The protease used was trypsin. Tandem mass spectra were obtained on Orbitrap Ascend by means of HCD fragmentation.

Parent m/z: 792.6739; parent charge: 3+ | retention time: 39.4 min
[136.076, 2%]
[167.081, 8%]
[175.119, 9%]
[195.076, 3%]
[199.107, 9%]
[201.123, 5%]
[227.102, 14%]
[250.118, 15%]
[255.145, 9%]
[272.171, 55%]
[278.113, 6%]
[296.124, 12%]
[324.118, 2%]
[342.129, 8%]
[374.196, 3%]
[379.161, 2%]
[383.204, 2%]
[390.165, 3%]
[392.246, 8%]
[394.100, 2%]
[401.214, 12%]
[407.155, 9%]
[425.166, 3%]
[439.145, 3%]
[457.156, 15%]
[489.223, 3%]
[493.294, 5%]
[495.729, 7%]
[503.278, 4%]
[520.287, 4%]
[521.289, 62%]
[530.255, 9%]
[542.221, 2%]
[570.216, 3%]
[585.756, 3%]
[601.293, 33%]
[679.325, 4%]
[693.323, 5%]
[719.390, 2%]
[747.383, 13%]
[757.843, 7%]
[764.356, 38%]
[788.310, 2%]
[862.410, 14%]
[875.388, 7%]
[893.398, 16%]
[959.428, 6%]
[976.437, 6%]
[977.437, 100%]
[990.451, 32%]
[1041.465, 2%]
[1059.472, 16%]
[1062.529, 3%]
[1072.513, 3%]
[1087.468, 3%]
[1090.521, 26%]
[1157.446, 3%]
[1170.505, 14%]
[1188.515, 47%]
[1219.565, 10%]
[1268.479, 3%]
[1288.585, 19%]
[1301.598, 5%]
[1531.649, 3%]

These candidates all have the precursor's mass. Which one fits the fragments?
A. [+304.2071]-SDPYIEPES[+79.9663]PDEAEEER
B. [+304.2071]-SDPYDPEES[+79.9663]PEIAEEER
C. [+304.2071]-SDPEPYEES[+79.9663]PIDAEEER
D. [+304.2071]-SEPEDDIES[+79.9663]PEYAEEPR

[+304.2071]-SEPEDDIES[+79.9663]PEYAEEPR (D). Tally of matched b and y ions: 2 for A, 3 for B, 2 for C and 17 for D.

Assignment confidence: 99%
What each peak is: [(136.076, "immonium Y"), (175.119, "y_1"), (199.107, "internal-EP-CO"), (227.102, "internal-EP"), (255.145, "y_2-NH3"), (272.171, "y_2"), (324.118, "internal-PED-H2O"), (342.129, "internal-PED"), (383.204, "y_3-H2O"), (390.165, "internal-PEY"), (392.246, "b_1"), (394.100, "internal-ES[+79.9663]P"), (401.214, "y_3"), (457.156, "internal-PEDD"), (493.294, "a_2"), (495.729, "y_8++"), (503.278, "b_2-H2O"), (521.289, "b_2"), (530.255, "y_4"), (601.293, "y_5"), (719.390, "a_4"), (747.383, "b_4"), (764.356, "y_6"), (862.410, "b_5"), (875.388, "y_7-H2O"), (893.398, "y_7"), (959.428, "b_6-H2O"), (977.437, "b_6"), (990.451, "y_8"), (1059.472, "y_9-H3PO4"), (1062.529, "a_7"), (1072.513, "b_7-H2O"), (1090.521, "b_7"), (1157.446, "y_9"), (1188.515, "y_10-H3PO4"), (1219.565, "b_8"), (1268.479, "y_10-H2O"), (1288.585, "b_9-H3PO4"), (1301.598, "y_11-H3PO4"), (1531.649, "y_13-H3PO4")]